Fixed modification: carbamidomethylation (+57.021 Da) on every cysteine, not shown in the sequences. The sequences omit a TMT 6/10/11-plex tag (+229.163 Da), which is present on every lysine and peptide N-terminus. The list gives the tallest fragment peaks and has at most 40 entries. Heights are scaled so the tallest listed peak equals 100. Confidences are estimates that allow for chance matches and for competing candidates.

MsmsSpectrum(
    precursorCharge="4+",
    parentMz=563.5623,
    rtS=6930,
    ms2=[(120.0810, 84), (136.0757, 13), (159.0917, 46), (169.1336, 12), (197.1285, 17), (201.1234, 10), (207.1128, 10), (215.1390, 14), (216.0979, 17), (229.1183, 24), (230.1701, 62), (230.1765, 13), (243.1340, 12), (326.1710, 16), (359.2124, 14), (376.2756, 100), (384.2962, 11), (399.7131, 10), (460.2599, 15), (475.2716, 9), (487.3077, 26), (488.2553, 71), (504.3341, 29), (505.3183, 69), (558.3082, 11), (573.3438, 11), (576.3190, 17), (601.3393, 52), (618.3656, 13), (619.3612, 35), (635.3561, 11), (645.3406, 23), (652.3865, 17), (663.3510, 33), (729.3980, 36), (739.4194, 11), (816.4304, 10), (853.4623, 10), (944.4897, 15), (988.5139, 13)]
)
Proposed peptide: EELQSQVELLNSFEK
ID confidence: 99%
Theoretical neutral mass: 2250.2149 Da | Precursor mass error: +2.3 ppm | Bond coverage: 11 of 14 | Protein: Tripeptidyl-peptidase 2 (TPP2, P29144) | Protein positions: 172-186 | Order not fixed by the main ion series: V7-L10
Fragment matches: 120.08: immonium F | 201.12: internal VE-CO | 215.14: internal EL-CO | 216.10: internal QS | 229.12: internal VE | 230.17: whole tag | 243.13: internal EL | 359.21: b1 | 376.28: y1 | 460.26: a2 | 487.31: y2-H2O | 488.26: b2 | 505.32: y2 | 573.34: a3 | 601.34: b3 | 635.36: y3-NH3 | 652.39: y3 | 729.40: b4 | 739.42: y4 | 816.43: b5 | 853.46: y5 | 944.49: b6

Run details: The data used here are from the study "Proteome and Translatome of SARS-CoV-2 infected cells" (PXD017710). The biological source of the sample is Homo sapiens. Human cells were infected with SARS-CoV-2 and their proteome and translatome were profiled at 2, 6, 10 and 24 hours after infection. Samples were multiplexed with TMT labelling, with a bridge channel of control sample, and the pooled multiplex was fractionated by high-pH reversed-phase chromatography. Conditions of this sample: run type: fraction series; material: cells; fraction: 4. Peptides were produced with trypsin as the protease. Fragmentation: HCD; instrument: Q Exactive HF.